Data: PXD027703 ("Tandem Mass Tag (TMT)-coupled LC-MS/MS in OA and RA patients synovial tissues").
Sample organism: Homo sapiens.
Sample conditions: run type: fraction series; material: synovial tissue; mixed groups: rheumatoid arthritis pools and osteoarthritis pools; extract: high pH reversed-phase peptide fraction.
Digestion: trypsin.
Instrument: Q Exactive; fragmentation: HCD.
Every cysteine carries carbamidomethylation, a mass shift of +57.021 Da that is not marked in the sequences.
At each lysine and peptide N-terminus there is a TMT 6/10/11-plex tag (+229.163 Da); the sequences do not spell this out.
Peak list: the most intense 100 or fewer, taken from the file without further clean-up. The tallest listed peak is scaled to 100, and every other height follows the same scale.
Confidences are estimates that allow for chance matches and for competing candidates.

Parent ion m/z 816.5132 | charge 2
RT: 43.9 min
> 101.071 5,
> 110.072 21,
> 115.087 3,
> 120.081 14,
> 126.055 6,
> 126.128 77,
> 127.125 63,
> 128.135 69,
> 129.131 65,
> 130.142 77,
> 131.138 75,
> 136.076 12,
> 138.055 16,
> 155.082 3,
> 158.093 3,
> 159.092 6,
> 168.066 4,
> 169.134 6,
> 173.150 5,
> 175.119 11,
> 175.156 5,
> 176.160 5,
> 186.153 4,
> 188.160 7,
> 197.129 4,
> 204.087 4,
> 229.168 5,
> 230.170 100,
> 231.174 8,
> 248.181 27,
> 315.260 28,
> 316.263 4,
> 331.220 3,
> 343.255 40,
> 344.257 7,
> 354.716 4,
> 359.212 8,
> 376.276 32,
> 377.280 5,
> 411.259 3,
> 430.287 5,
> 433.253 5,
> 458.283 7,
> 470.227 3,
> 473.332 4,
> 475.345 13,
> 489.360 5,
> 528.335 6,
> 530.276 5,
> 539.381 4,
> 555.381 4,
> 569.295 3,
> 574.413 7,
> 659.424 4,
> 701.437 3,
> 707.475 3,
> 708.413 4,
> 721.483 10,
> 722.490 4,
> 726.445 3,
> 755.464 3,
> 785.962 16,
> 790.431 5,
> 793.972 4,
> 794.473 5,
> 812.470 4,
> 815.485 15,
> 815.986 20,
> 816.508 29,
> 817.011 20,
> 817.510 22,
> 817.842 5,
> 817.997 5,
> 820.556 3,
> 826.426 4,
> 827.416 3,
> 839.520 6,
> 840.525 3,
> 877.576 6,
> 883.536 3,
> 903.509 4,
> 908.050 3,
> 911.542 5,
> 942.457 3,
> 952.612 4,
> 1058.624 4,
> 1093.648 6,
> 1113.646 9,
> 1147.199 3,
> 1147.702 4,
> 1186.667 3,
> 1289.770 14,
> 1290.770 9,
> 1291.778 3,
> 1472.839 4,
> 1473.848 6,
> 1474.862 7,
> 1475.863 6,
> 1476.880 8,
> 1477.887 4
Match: LPVSEGVFVVK (99%)
Mods: only the fixed ones
Formula: C72[13C]8H132N14[15N]2O19
Theoretical neutral mass: 1631.0064 Da
Explained intensity: 68%
Bond coverage: 8 of 10
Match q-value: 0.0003
Source protein: Lysosomal alpha-mannosidase (MAN2B1, O00754)
Taxon: Homo sapiens
Annotated peaks: 120.08 F immonium; 126.13 reporter ion; 127.13 reporter ion; 128.14 reporter ion; 129.13 reporter ion; 130.14 reporter ion; 131.14 reporter ion; 230.17 tag ion; 231.17 tag ion iso1; 315.26 a(1); 316.26 a(1) iso1; 343.26 b(1); 344.26 b(1) iso1; 376.28 y(1); 377.28 y(1) iso1; 470.23 int(PVSEG); 475.35 y(2); 539.38 b(3); 569.30 int(PVSEGV); 574.41 y(3); 721.48 y(4); 722.49 y(4) iso1; 794.47 b(6)-H2O; 812.47 b(6); 816.51 prec++; 817.01 prec++ iso1; 817.51 prec++ iso2; 820.56 y(5); 877.58 y(6); 911.54 b(7); 1058.62 b(8); 1093.65 y(8); 1289.77 y(10); 1290.77 y(10) iso1; 1291.78 y(10) iso2